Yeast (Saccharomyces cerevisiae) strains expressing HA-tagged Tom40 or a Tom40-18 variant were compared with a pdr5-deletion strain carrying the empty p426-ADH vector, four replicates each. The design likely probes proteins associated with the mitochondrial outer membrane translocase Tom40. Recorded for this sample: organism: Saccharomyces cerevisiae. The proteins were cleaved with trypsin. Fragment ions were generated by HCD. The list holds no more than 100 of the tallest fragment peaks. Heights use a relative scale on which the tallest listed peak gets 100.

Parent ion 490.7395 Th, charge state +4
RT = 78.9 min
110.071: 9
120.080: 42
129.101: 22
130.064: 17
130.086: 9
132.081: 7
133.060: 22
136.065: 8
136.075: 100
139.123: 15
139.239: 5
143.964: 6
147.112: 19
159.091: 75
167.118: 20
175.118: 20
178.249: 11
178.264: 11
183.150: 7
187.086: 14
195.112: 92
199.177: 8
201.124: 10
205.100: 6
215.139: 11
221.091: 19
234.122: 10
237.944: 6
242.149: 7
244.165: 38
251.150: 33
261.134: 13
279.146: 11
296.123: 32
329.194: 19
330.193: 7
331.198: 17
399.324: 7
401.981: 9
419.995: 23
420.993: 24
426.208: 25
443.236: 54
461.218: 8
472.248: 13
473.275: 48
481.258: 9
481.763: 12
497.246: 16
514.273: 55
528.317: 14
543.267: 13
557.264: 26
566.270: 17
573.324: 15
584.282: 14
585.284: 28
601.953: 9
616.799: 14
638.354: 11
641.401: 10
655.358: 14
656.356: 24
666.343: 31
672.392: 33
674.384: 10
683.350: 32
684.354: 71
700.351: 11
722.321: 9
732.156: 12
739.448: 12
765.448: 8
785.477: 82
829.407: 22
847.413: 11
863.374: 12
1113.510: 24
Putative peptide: LHPHWQAEGGFWANGPR, very likely
Modified residues: none; Molecular formula: C91H122N28O22; Bond coverage: 7 of 16; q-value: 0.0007; Measured neutral mass: 1958.929 Da
Assigned peaks:
  175.118 y1
  329.194 y3
  443.236 y4
  514.273 y5
  700.351 y6
  847.413 y7
  251.150 b2
  1113.510 b10
  557.264 b10^2
  426.208 y4-NH3
  497.246 y5-NH3
  330.193 b3-H2O
  110.071 immonium H
  120.080 immonium F
  159.091 immonium W